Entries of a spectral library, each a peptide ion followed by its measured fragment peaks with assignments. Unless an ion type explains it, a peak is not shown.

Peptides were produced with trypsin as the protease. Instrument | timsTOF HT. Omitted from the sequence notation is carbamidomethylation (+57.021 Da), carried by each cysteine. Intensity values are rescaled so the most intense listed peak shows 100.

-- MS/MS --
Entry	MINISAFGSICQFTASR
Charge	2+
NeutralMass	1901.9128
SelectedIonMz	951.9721
# m/z (Th)	I (%)	assignment
333.1855	7	y3
359.1765	11	b3
434.2313	7	y4
444.2636	7	a4
472.2586	8	b4
541.2747	4	b5-H2O
559.2918	6	b5
581.3098	6	y5
612.3192	23	b6-H2O
630.3266	8	b6
664.3154	12	y12-NH3(2+)
759.3807	5	b7-H2O
777.4000	16	b7
817.3859	6	b8-NH3
829.8930	4	y15(2+)
869.3895	19	y7
921.4483	6	b9
1069.5050	7	y9
1126.5319	21	y10
1273.5999	8	y11
1544.7617	6	y14
1658.7872	13	y15
1902.9236	100	p
Probability correct: 99%

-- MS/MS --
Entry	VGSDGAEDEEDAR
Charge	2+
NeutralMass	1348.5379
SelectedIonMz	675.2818
# m/z (Th)	I (%)	assignment
246.1581	12	y2
469.2048	21	b6-H2O
553.7144	22	y10(2+)
588.2242	11	y11-H2O(2+)
597.2313	14	y11(2+)
616.2667	10	b7
619.2757	23	y5
734.3026	72	y6
846.3273	12	y7-NH3
863.3367	100	y7
934.3796	49	y8
991.3926	30	y9
1106.4099	24	y10
1232.4696	56	y12-H2O
1250.4766	50	y12
Probability correct: 99%